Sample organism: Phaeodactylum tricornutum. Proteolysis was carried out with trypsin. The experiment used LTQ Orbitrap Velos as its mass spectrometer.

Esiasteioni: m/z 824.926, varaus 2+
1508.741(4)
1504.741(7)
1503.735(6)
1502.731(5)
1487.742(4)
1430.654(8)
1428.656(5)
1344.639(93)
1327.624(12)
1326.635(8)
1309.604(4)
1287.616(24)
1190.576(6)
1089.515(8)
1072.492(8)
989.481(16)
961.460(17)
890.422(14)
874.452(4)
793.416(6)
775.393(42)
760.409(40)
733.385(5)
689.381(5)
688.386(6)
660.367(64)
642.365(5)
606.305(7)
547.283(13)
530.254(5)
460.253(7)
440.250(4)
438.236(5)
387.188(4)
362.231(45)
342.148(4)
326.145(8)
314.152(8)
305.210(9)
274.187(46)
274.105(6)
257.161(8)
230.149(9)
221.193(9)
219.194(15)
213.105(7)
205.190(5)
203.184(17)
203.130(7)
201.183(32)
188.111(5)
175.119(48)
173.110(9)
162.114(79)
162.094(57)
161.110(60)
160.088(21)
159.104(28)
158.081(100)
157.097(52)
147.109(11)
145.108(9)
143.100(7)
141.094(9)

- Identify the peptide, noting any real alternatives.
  {"[+304.2054]-GPTQADDISGEVR": "99%"}

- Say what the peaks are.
  175.119 y1 | 274.187 y2 | 460.253 y4 | 547.283 y5 | 660.367 y6 | 775.393 y7 | 890.422 y8 | 961.460 y9 | 1089.515 y10 | 1190.576 y11 | 1287.616 y12 | 362.231 b1 | 688.386 b4 | 874.452 b6 | 989.481 b7 | 257.161 y2-NH3 | 530.254 y5-NH3 | 1072.492 y10-NH3 | 274.105 int(SGE) | 387.188 int(ISGE) | 305.210 intact tag

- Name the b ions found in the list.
  b1, b4, b6 and b7.